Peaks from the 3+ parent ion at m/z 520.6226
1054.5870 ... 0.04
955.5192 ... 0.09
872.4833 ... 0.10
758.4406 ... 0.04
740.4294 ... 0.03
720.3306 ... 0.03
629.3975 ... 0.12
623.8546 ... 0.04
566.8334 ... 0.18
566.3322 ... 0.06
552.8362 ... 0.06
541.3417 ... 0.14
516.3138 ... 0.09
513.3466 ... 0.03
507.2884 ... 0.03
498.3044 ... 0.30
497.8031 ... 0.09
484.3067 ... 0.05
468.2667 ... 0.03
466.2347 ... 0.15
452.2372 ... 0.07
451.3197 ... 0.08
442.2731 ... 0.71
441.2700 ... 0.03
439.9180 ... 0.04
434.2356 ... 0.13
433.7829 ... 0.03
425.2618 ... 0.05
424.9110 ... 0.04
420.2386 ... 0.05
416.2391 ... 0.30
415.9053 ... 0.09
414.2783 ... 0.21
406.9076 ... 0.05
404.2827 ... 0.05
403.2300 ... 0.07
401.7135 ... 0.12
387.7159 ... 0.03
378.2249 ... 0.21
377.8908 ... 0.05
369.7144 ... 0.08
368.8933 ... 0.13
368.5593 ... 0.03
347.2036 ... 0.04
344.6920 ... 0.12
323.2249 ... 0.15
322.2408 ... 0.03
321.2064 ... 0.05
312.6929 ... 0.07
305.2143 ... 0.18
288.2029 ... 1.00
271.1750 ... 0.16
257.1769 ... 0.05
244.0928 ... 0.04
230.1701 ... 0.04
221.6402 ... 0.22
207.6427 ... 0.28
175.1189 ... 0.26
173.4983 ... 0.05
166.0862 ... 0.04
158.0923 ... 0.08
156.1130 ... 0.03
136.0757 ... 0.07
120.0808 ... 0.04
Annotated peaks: y1-NH3 158.0923, y1 175.1189, b1++ 221.6402, internal-NE 244.0928, b2++ 271.1750, y2 288.2029, whole tag 305.2143, b3++ 344.6920, b4++ 401.7135, y3 403.2300, a1 414.2783, b1 442.2731, b5++ 466.2347, y4-H2O 498.3044, a2 513.3466, y4 516.3138, b2 541.3417, y5 629.3975, y6-H2O 740.4294, y6 758.4406, y7 872.4833, y8-CH4SO 955.5192, y9-CH4SO 1054.5870
Leading candidate: (+304.21)-HVM(+15.99)NELIDLR (confidence 0.99)
Mods: a TMTpro tag on the N-terminus and oxidation on M3
Mass error: -0.1 ppm
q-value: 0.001

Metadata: Organism(s): Rattus norvegicus. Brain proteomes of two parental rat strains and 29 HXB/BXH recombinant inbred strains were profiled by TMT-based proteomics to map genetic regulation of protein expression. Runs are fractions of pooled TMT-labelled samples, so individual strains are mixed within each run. Experimental condition: material: whole brain. Proteins were subjected to digestion with trypsin. MS/MS on Orbitrap Fusion, fragmentation by HCD.